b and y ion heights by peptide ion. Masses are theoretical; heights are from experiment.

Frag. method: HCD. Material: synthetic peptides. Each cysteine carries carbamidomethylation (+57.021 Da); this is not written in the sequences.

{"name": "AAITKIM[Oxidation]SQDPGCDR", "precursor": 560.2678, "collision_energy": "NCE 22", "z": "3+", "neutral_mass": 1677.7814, "peakList": [[768.861,100,"y13^2+"],[712.319,86,"y12^2+"],[604.251,69,"y5"],[302.629,38,"y5^2+"],[143.081,31,"b2"],[719.278,19,"y6"],[538.276,15,"b10^2+"],[661.795,14,"y11^2+"],[804.379,13,"y14^2+"],[256.166,11,"b3"],[1075.545,8,"b10"],[357.213,6,"b4"],[360.142,5,"y6^2+"],[745.428,4,"b7"],[597.748,4,"y10^2+"],[480.763,3,"b9^2+"],[598.392,3,"b6"],[832.460,2,"b8"],[175.119,2,"y1"],[541.206,2,"y9^2+"],[450.177,1,"y3"],[290.146,1,"y2"],[424.172,1,"y7^2+"],[847.336,1,"y7"],[960.518,1,"b9"],[1081.404,1,"y9"],[485.308,1,"b5"],[416.733,1,"b8^2+"]]}

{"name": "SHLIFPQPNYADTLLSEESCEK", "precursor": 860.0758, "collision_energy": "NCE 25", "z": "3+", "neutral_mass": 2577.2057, "peakList": [[868.335,100,"y7"],[981.419,92,"y8"],[823.446,57,"b7"],[742.862,54,"b13^2+"],[878.391,53,"y15^2+"],[598.335,39,"b5"],[799.404,33,"b14^2+"],[781.303,30,"y6"],[451.266,26,"b4"],[1310.578,26,"y11"],[855.946,25,"b15^2+"],[1381.615,21,"y12"],[599.306,20,"b10^2+"],[1094.503,19,"y9"],[652.261,17,"y5"],[523.218,15,"y4"],[338.182,14,"b3"],[1195.551,13,"y10"],[634.825,12,"b11^2+"],[990.946,10,"y17^2+"],[899.462,10,"b16^2+"],[436.186,10,"y3"],[1197.605,9,"b10"],[225.098,5,"b2"],[1383.669,5,"b12"],[1597.801,5,"b14"],[1755.774,5,"y15"],[1544.678,4,"y13"],[1268.642,4,"b11"],[412.227,4,"b7^2+"],[147.113,4,"y1"],[695.388,4,"b6"],[1064.481,4,"y18^2+"],[517.775,3,"b9^2+"]]}

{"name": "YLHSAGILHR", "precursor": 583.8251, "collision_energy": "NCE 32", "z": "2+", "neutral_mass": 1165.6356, "peakList": [[445.751,100,"y8^2+"],[753.437,93,"y7"],[666.405,38,"y6"],[414.214,28,"b3"],[890.495,27,"y8"],[595.367,22,"y5"],[175.119,20,"y1"],[502.293,11,"y9^2+"],[425.262,9,"y3"],[501.246,4,"b4"],[312.178,4,"y2"],[277.155,3,"b2"],[855.472,2,"b8"],[742.388,2,"b7"]]}

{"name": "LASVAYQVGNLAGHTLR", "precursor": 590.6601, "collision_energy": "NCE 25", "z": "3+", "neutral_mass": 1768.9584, "peakList": [[793.426,100,"y15^2+"],[700.376,85,"y13^2+"],[664.857,49,"y12^2+"],[185.128,36,"b2"],[583.325,31,"y11^2+"],[583.331,31,"y5"],[828.944,26,"y16^2+"],[749.910,22,"y14^2+"],[272.160,14,"b3"],[519.296,13,"y10^2+"],[938.517,10,"y9"],[469.762,9,"y9^2+"],[1037.585,7,"y10"],[654.368,7,"y6"],[526.310,6,"y4"],[733.388,5,"b7"],[691.365,4,"b14^2+"],[371.229,4,"b4"],[327.688,2,"y6^2+"]]}

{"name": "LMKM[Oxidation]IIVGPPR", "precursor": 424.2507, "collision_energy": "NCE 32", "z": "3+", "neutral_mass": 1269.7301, "peakList": [[525.314,100,"y5"],[426.246,76,"y4"],[633.346,25,"b5"],[520.262,17,"b4"],[369.224,16,"y3"],[175.119,10,"y1"],[272.172,10,"y2"],[373.227,7,"b3"],[638.398,6,"y6"],[185.116,5,"y3^2+"],[751.482,3,"y7"],[746.430,3,"b6"],[245.132,3,"b2"],[317.177,2,"b5^2+"],[513.810,1,"y9^2+"],[898.518,1,"y8"],[263.161,1,"y5^2+"],[260.635,1,"b4^2+"],[213.627,1,"y4^2+"]]}

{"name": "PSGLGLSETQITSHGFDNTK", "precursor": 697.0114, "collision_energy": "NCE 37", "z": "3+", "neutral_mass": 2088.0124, "peakList": [[242.114,100,"b3"],[681.320,71,"y6"],[1006.459,60,"y9"],[185.092,47,"b2"],[818.379,40,"y7"],[905.411,37,"y8"],[147.113,32,"y1"],[1119.543,28,"y10"],[248.160,28,"y2"],[525.303,26,"b6"],[362.203,25,"y3"],[477.230,20,"y4"],[624.299,19,"y5"],[624.304,19,"y11^2+"],[1348.649,19,"y12"],[355.198,15,"b4"],[412.219,15,"b5"],[409.693,13,"y7^2+"],[674.828,10,"y12^2+"],[1564.724,10,"y14"],[1247.601,8,"y11"],[970.484,8,"b10"],[612.335,7,"b7"],[782.866,6,"y14^2+"],[1477.692,5,"y13"],[453.209,5,"y8^2+"],[842.425,4,"b9"],[839.408,4,"y15^2+"],[560.275,4,"y10^2+"],[503.733,3,"y9^2+"]]}

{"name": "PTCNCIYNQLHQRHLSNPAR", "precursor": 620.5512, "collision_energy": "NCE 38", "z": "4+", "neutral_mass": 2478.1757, "peakList": [[867.451,100,"y14^2+"],[608.326,78,"y10^2+"],[785.919,62,"y13^2+"],[175.119,53,"y1"],[923.993,42,"y15^2+"],[664.868,39,"y11^2+"],[539.797,29,"y9^2+"],[1004.008,27,"y16^2+"],[544.284,23,"y5"],[728.898,22,"y12^2+"],[633.212,21,"b5"],[657.368,18,"y6"],[1061.030,17,"y17^2+"],[199.108,16,"b2"],[343.209,15,"y3"],[473.181,13,"b4"],[746.296,12,"b6"],[475.768,11,"y8^2+"],[794.427,9,"y7"],[405.887,8,"y10^3+"],[524.282,8,"y13^3+"],[457.252,8,"y4"]]}

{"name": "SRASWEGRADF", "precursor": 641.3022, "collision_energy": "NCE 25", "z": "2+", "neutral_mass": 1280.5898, "peakList": [[558.763,100,"b10^2+"],[717.331,16,"b6"],[565.273,16,"y5"],[1038.464,10,"y9"],[465.731,6,"b8^2+"],[244.140,5,"b2"],[166.086,5,"y1"],[967.427,4,"y8"],[694.315,3,"y6"],[880.395,3,"y7"],[281.113,2,"y2"],[501.249,2,"b9^2+"],[402.210,2,"b4"],[315.178,2,"b3"],[588.289,1,"b5"]]}